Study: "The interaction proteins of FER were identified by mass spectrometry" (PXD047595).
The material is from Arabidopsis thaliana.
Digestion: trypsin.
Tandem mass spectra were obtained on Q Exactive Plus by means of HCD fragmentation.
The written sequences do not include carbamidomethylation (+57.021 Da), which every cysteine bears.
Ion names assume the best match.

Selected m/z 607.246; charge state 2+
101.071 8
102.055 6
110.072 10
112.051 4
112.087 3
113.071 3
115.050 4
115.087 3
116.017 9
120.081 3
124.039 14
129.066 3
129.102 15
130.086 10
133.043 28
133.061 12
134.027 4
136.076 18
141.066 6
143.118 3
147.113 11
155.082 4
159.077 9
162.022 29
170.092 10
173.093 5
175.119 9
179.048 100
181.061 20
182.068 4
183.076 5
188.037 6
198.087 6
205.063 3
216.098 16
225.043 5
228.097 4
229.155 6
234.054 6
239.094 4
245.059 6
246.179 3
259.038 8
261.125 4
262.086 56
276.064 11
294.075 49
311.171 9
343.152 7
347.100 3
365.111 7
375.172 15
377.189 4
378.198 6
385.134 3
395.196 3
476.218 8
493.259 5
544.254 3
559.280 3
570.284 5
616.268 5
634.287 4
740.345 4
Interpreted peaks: 179.05 [y1], 294.08 [y2], 365.11 [y3], 262.09 [b2], 375.17 [b3], 476.22 [b4], 634.29 [b6], 276.06 [y2-H2O], 347.10 [y3-H2O], 198.09 [b2-CH4SO], 245.06 [b2-NH3], 311.17 [b3-CH4SO], 141.07 [internal TG-H2O], 159.08 [internal TG], 216.10 [internal SQ], 261.13 [internal M[+15.9949]I], 101.07 [Q immonium], 133.04 [C(cam) immonium]
Candidate sequences:
  NM[+15.9949]ITGTSQADC (very high)
Modified residues: oxidation on M2
Molecular formula: C45H76N14O21S2
Calculated monoisotopic mass: 1212.4751 Da
Share of listed intensity explained: 52%
Cleavage: one end was not made by the enzyme
Stretches of unproven order: N1-M2, G5-T6, S7-Q8